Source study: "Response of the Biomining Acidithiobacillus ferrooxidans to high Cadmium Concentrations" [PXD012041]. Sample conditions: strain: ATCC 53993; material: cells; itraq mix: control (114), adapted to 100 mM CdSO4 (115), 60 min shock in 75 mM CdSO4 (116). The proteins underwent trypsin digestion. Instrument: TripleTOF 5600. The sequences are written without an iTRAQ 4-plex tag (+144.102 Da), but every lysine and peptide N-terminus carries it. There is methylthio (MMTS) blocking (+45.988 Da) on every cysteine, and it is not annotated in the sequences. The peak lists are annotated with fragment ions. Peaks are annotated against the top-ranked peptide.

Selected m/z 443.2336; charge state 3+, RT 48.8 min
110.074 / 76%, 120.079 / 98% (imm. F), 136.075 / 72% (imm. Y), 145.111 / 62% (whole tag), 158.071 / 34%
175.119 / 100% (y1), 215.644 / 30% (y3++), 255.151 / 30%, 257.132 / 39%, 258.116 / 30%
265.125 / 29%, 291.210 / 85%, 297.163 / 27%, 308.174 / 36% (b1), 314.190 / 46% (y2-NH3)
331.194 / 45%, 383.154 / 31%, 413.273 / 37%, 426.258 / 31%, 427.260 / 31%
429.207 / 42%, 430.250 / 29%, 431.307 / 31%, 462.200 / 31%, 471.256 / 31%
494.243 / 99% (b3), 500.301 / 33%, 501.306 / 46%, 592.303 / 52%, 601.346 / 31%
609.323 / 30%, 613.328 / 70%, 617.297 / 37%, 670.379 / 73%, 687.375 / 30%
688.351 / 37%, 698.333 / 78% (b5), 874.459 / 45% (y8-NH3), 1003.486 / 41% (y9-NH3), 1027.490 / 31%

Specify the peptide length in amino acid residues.
10 amino acid residues.

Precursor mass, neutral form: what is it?
The m/z less the proton mass (1.00728), all multiplied by 3, is 1326.679 Da.

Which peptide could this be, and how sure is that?
YEGFGAEVRR
Probability correct: 0.99

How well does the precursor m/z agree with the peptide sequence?
The m/z calculates to 443.2340, so the error is -0.9 ppm.

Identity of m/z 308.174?
m/z 308.174 is b1: the first residue (Y), charge 1+.